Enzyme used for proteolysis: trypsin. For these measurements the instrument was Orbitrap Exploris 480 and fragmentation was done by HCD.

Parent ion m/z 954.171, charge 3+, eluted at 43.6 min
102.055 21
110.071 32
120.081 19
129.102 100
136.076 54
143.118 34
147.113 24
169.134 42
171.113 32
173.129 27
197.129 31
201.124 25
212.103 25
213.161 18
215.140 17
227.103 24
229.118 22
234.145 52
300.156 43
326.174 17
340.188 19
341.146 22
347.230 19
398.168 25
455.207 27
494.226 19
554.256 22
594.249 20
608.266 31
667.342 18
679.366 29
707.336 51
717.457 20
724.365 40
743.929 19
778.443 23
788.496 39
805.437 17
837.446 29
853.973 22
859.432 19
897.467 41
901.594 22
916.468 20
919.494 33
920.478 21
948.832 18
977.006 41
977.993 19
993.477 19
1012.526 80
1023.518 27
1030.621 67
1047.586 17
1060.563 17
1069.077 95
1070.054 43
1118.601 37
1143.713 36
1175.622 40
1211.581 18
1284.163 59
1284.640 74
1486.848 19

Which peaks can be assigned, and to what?
102.055 immonium E, 129.102 y(1)-H2O, 136.076 immonium Y, 143.118 a(2), 147.113 y(1), 171.113 b(2), 173.129 IS-CO internal, 201.124 IS internal, 212.103 PN internal, 213.161 VI internal, 234.145 y(2), 300.156 IAD internal, 341.146 PNE internal, 347.230 y(3), 398.168 GPNE internal, 494.226 b(5)-NH3, 554.256 PNENV internal, 608.266 b(6)-NH3, 667.342 PNENVI internal, 707.336 b(7)-NH3, 717.457 y(6), 724.365 b(7), 743.929 y(13)^2, 788.496 y(7), 837.446 b(8), 853.973 y(15)^2, 897.467 y(24)^3, 916.468 y(25)^3, 919.494 y(16)^2, 977.006 y(17)^2, 1012.526 y(18)^2, 1023.518 b(10), 1030.621 y(9), 1060.563 y(19)-NH3^2, 1069.077 y(19)^2, 1118.601 y(20)^2, 1143.713 y(10), 1175.622 y(21)^2, 1211.581 b(12), 1486.848 y(13)

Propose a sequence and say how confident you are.
IGPNENVIADMGYTNQIEIAKELISK [confident]